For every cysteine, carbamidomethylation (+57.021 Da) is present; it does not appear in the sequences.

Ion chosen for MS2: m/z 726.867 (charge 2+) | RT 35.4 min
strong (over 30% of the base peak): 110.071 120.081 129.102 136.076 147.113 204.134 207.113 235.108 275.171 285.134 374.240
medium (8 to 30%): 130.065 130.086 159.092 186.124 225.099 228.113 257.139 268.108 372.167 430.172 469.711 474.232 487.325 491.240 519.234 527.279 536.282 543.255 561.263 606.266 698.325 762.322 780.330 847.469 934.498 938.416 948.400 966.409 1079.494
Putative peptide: YAFHSSSWLVAGK
Probability correct: 0.99
Could also be: n/a
Molecular formula: C69H97N17O18
Measured neutral mass: 1451.719 Da
Order not fixed by the main ion series: Y1-A2
Fragment ions: H immonium = 110.071; F immonium = 120.081; y1-H2O = 129.102; y1-NH3 = 130.086; Y immonium = 136.076; y1 = 147.113; W immonium = 159.092; y2-H2O = 186.124; y2 = 204.134; a2 = 207.113; internal-HS = 225.099; b2 = 235.108; internal-FH-CO = 257.139; y3 = 275.171; internal-FH = 285.134; internal-FHS = 372.167; y4 = 374.240; internal-SSWL = 474.232; y5 = 487.325; a4 = 491.240; b4 = 519.234; y10-H2O²⁺ = 527.279; y10²⁺ = 536.282; b5 = 606.266; b7-H2O = 762.322; b7 = 780.330; y8 = 847.469; y9 = 934.498; a8 = 938.416; b8-H2O = 948.400; b8 = 966.409; b9 = 1079.494

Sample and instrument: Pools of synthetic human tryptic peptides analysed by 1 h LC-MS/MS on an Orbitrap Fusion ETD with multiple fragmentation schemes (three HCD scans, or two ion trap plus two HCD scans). Experimental condition: run type: standard. How were the ions fragmented? By HCD. The sample consists of synthetic peptides.